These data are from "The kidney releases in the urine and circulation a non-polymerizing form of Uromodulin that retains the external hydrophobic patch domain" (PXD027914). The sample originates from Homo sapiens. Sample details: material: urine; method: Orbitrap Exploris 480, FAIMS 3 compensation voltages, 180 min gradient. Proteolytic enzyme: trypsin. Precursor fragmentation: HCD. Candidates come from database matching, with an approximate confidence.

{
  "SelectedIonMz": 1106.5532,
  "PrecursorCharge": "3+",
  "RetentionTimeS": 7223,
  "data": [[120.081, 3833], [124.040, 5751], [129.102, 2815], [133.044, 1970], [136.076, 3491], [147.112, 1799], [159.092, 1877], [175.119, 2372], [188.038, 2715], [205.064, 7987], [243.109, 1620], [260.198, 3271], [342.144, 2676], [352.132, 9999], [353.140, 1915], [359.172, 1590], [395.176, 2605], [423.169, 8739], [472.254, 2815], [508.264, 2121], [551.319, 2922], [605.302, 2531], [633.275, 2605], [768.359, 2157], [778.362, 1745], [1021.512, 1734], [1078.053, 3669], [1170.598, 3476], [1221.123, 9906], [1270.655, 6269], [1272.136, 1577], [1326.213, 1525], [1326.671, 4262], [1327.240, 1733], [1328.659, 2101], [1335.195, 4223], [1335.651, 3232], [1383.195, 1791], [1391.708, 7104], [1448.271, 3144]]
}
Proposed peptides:
- GM[+15.9949]FAINQVTGQLTTANVIDREEQSFYQLK | 90%
PTMs: oxidation on M2
Theoretical neutral mass: 3316.6398 Da
Error: -0.6 ppm
Source protein: Protocadherin Fat 4 (FAT4, Q6V0I7)
Species: Homo sapiens
Neutral mass: 3316.638 Da
Stretches of unproven order: G1-M2, N6-Q7, G10-Q11, T13-F25, Y26-Q27
Explained peaks: 147.112 -> y1; 260.198 -> y2; 551.319 -> y4; 1021.512 -> y17^2; 1078.053 -> y18^2; 1170.598 -> y20^2; 1221.123 -> y21^2; 1270.655 -> y22^2; 1391.708 -> y24^2; 205.064 -> b2; 352.132 -> b3; 423.169 -> b4; 778.362 -> b7; 129.102 -> y1-18; 1383.195 -> y24-17^2; 359.172 -> b4-64; 472.254 -> b5-64; 633.275 -> b6-17; 395.176 -> a4; 243.109 -> internal-NQ; 120.081 -> imm. F; 136.076 -> imm. Y